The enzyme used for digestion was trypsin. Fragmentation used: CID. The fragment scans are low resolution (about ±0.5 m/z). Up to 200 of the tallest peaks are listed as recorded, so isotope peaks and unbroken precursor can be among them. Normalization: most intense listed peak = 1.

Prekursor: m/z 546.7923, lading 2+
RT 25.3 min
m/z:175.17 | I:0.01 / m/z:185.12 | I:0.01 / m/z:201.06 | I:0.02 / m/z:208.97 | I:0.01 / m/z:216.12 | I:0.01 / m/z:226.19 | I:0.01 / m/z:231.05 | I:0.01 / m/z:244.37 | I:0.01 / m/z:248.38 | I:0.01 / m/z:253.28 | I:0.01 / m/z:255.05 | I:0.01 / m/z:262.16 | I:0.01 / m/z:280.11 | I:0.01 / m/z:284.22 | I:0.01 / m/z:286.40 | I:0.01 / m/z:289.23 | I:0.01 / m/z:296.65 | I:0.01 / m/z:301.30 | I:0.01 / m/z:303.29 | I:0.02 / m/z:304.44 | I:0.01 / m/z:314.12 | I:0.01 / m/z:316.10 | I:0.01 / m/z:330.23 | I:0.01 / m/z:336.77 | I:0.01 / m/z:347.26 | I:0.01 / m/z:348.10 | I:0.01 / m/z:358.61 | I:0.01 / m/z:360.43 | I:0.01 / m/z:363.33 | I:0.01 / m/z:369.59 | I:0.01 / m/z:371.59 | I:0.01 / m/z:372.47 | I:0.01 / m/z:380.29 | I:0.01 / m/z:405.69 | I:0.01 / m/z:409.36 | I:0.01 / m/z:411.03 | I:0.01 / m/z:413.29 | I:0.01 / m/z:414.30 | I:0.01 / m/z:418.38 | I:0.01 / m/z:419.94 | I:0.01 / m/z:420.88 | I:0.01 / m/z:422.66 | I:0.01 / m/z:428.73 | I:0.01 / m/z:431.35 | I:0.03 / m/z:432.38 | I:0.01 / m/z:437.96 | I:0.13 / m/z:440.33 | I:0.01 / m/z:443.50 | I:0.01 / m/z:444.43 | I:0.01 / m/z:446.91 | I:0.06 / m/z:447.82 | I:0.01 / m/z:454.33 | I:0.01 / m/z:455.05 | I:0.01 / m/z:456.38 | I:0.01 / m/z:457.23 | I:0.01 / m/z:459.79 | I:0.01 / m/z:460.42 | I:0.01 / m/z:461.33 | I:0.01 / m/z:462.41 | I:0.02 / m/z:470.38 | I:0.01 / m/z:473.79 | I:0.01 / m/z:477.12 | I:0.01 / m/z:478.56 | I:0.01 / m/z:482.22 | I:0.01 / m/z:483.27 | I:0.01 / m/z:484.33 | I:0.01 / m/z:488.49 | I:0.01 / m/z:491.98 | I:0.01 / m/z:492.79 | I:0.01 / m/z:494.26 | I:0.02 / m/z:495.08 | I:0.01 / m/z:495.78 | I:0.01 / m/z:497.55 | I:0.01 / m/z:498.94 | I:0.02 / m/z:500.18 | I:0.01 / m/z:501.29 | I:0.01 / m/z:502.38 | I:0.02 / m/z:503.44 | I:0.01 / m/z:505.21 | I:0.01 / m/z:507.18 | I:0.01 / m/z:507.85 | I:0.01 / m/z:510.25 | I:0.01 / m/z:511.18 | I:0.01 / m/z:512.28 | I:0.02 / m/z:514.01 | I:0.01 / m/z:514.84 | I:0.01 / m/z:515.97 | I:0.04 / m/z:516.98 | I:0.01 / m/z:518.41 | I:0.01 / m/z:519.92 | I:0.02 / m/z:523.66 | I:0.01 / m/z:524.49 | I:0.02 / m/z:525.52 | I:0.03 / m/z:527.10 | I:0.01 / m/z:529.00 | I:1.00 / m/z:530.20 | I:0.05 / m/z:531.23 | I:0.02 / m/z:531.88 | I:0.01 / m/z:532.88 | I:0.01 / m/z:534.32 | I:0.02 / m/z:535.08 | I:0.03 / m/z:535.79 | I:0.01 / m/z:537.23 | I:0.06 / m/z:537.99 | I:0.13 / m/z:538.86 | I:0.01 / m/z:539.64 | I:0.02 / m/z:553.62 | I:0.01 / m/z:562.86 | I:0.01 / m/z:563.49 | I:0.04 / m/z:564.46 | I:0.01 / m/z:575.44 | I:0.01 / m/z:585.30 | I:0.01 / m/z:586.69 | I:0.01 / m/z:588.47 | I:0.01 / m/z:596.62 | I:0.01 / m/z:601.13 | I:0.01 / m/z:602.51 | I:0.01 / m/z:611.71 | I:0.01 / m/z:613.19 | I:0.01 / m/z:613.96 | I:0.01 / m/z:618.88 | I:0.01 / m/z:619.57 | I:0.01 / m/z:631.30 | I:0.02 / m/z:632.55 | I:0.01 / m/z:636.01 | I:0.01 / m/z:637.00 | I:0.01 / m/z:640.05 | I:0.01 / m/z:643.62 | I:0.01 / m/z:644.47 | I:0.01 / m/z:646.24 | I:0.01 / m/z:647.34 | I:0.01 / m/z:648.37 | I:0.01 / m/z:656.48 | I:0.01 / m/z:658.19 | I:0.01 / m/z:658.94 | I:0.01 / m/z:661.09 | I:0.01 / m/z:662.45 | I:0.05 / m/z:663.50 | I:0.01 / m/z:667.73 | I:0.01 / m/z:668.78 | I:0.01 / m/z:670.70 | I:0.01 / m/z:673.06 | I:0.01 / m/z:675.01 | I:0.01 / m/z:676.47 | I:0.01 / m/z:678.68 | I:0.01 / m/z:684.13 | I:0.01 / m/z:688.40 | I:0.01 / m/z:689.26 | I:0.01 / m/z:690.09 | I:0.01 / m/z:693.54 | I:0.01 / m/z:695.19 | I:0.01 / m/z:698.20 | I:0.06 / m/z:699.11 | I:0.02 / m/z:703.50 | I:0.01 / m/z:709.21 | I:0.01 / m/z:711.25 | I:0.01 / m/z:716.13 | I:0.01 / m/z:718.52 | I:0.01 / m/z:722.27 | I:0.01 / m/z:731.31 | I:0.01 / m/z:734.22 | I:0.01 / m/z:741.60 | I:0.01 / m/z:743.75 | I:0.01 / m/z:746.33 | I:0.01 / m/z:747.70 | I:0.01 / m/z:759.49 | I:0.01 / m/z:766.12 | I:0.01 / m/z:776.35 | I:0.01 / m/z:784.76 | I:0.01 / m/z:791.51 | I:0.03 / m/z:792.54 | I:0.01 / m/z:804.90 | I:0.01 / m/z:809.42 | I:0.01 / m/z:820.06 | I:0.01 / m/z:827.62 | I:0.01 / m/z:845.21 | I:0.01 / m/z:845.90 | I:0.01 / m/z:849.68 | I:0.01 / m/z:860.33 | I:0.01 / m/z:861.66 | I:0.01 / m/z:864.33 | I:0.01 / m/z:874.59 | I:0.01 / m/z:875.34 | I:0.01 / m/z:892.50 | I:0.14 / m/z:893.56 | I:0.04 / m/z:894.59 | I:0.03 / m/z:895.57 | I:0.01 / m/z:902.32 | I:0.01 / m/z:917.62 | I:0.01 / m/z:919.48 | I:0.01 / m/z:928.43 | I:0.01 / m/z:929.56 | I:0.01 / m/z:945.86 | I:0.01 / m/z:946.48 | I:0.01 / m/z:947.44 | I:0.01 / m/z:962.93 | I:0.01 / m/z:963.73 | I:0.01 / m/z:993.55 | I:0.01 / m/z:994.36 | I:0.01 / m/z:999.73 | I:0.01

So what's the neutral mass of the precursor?
1091.570 Da. Working: subtract the proton mass 1.00728 from the m/z, then multiply by 2.

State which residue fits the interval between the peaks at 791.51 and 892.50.
Observed 100.99, residue mass 101.05, matched to threonine (T).

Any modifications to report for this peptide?
No.

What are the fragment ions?
y5 (563.49), y6 (662.45), y7 (791.51), y8 (892.50), y8++ (446.91), b4 (431.35), y8-H2O++ (437.96), p-H2O++ (537.99), b4 13C (432.38), y5 13C (564.46), y6 13C (663.50), y7 13C (792.54), y8 13C (893.56)

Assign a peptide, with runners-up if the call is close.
{"VTTEVTDVTK": "98%"}

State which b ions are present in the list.
b4.